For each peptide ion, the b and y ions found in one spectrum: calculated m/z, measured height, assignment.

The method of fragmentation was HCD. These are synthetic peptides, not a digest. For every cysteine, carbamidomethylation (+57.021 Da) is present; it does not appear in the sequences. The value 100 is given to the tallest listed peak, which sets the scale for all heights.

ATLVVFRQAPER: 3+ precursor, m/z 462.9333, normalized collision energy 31
173.092 , 13 b2;
175.119 , 21 y1;
286.176 , 2 b3;
378.709 , 2 y6(2+);
401.214 , 6 y3;
452.243 , 16 y7(2+);
472.251 , 3 y4;
501.778 , 68 y8(2+);
551.312 , 97 y9(2+);
600.310 , 5 y5;
607.854 , 100 y10(2+);
658.378 , 16 y11(2+)

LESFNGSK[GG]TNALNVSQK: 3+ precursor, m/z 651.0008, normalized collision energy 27
147.113 , 14 y1;
243.134 , 76 b2;
275.171 , 6 y2;
330.166 , 16 b3;
362.203 , 45 y3;
437.243 , 2 y8(2+);
461.272 , 18 y4;
477.234 , 3 b4;
487.767 , 3 y9(2+);
575.315 , 50 y5;
591.277 , 4 b5;
608.836 , 8 y10(2+);
632.302 , 10 b11(2+);
652.352 , 8 y11(2+);
680.863 , 19 y12(2+);
688.399 , 51 y6;
735.331 , 6 b7;
737.884 , 34 y13(2+);
759.436 , 32 y7;
795.400 , 3 b14(2+);
811.418 , 21 y14(2+);
854.934 , 100 y15(2+);
873.479 , 31 y8;
919.456 , 23 y16(2+);
974.527 , 30 y9;
1216.664 , 6 y10;
1303.696 , 3 y11;
1360.718 , 7 y12

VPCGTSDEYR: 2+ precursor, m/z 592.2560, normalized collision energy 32
175.119 , 2 y1;
197.128 , 5 b2;
338.182 , 8 y2;
357.159 , 3 b3;
467.225 , 5 y3;
494.195 , 6 y8(2+);
542.722 , 100 y9(2+);
582.252 , 2 y4;
669.284 , 5 y5;
770.332 , 4 y6;
827.353 , 25 y7;
846.330 , 1 b8;
987.384 , 27 y8;
1084.436 , 5 y9

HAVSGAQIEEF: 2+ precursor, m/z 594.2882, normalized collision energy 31
166.086 , 44 y1;
209.103 , 8 b2;
262.135 , 8 b6(2+);
295.129 , 8 y2;
308.172 , 9 b3;
326.164 , 21 b7(2+);
382.706 , 17 b8(2+);
395.204 , 3 b4;
424.171 , 3 y3;
447.227 , 5 b9(2+);
452.225 , 7 b5;
523.262 , 28 b6;
651.321 , 100 b7;
764.405 , 33 b8;
893.448 , 29 b9;
1022.490 , 12 b10

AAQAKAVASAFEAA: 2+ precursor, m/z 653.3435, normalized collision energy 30
143.081 , 6 b2;
161.092 , 37 y2;
271.140 , 16 b3;
290.135 , 9 y3;
342.177 , 13 b4;
399.727 , 8 b9(2+);
435.246 , 28 b10(2+);
437.203 , 6 y4;
470.272 , 7 b5;
508.780 , 15 b11(2+);
541.309 , 14 b6;
573.301 , 11 b12(2+);
595.272 , 1 y6;
608.820 , 16 b13(2+);
617.825 , 19 y13(2+);
640.378 , 31 b7;
711.415 , 26 b8;
798.447 , 19 b9;
869.484 , 100 b10;
1016.552 , 28 b11;
1035.547 , 2 y11;
1145.595 , 12 b12

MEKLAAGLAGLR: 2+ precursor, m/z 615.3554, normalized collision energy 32
175.119 , 7 y1;
261.090 , 13 b2;
345.224 , 4 y3;
389.185 , 10 b3;
416.262 , 6 y4;
485.314 , 35 y10(2+);
502.269 , 30 b4;
529.346 , 4 y5;
549.835 , 5 y11(2+);
573.307 , 9 b5;
586.367 , 31 y6;
644.344 , 5 b6;
657.404 , 47 y7;
728.441 , 100 y8;
841.525 , 61 y9;
969.620 , 15 y10;
1098.663 , 3 y11